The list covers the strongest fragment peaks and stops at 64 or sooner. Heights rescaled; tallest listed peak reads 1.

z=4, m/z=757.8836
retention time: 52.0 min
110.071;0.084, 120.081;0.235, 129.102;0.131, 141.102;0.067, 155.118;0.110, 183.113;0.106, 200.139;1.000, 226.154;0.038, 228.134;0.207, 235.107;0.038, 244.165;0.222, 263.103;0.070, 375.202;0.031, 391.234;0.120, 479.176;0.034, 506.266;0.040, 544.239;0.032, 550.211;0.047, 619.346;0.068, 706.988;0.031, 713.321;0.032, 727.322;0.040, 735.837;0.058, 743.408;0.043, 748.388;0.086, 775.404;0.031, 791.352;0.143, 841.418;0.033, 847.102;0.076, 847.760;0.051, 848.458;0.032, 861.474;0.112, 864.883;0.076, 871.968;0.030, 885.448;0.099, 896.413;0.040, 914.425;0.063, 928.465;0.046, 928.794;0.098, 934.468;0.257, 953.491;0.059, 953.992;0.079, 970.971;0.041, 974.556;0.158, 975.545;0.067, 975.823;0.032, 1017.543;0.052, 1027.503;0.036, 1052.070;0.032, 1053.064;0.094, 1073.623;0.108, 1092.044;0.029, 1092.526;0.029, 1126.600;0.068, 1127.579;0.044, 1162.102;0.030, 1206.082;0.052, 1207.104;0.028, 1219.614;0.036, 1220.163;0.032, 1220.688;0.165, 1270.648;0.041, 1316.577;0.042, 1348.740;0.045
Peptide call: NIFDTDAFAKYAADHQFVLLELDFPK
Conf.: 99%
Mods: none; Intensity explained: 71%; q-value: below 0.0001; From protein: Thioredoxin domain (Amuc_1841, B2UN47); Stretches of unproven order: N1-I2, A12-D14, P25-K26
Labelled peaks:
immonium H	110.07
immonium F	120.08
y1-H2O+	129.10
a2+	200.14
y2-H2O+	226.15
b2+	228.13
internal-YA	235.11
y2+	244.17
internal-FD	263.10
b3+	375.20
y3+	391.23
internal-FDTD	479.18
y4+	506.27
y5+	619.35
y12++	743.41
y6+	748.39
y22+++	847.10
y7+	861.47
y15++	871.97
y23+++	885.45
b16-NH3++	896.41
y24+++	934.47
y16++	953.49
y16++ M+1	953.99
y8+	974.56
y17++	1017.54
y18++	1053.06
y9+	1073.62
y19++	1126.60
y20++	1162.10
y21++	1219.61
y10+	1220.69
y11+	1348.74

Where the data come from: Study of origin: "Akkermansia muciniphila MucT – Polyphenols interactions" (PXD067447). The sample under study is from Akkermansia muciniphila ATCC BAA-835. Experimental condition: strain: MucT (ATCC BAA-835); material: cells; medium: basal medium; treatment: vehicle control; time: 21 h. Proteins were cut into peptides with trypsin. The fragmentation method was HCD, and the measurements were made on Orbitrap Exploris 480.